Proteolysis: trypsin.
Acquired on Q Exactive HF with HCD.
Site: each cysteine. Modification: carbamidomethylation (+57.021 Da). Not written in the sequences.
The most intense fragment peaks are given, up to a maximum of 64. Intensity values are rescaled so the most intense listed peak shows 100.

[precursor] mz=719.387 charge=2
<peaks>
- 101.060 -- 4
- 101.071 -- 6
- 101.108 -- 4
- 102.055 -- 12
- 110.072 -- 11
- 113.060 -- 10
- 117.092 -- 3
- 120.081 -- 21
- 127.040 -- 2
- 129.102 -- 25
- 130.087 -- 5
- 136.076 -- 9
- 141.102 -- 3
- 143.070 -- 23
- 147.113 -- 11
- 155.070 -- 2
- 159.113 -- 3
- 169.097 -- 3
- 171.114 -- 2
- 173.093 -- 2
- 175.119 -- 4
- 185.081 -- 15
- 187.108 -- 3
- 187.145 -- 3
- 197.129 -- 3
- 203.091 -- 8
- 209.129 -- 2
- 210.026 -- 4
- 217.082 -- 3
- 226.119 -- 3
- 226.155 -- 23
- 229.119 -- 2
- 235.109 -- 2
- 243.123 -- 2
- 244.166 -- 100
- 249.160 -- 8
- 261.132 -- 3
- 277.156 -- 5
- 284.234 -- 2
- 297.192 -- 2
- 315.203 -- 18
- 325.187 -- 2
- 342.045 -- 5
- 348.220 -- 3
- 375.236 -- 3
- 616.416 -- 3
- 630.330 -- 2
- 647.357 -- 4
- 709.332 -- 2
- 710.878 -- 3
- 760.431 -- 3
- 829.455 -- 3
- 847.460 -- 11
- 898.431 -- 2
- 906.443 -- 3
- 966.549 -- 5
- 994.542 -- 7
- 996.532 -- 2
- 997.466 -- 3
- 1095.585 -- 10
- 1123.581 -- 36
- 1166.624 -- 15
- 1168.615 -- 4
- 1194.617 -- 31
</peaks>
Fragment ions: 101.108 imm K | 102.055 imm E | 120.081 imm F | 129.102 y1-H2O | 130.087 y1-NH3 | 136.076 imm Y | 141.102 int AP-CO | 147.113 y1 | 169.097 int AP | 226.155 y2-H2O | 229.119 int DL | 235.109 int SF | 244.166 y2 | 249.160 a2 | 277.156 b2 | 297.192 y3-H2O | 315.203 y3 | 630.330 b5-NH3 | 647.357 b5 | 710.878 parent-NH3++ | 760.431 b6 | 829.455 b7-H2O | 847.460 b7 | 966.549 a8 | 994.542 b8 | 1095.585 a9 | 1123.581 b9 | 1166.624 a10 | 1194.617 b10
Leading candidate: IYVRDLSFEAPK [confident]
Modifications: none
Elemental formula: C67H104N16O19
Calculated monoisotopic mass: 1436.7664 Da
Share of listed intensity explained: 71%
Observed mass: 1436.759 Da
Order taken from the database: I1-Y2, V3-D5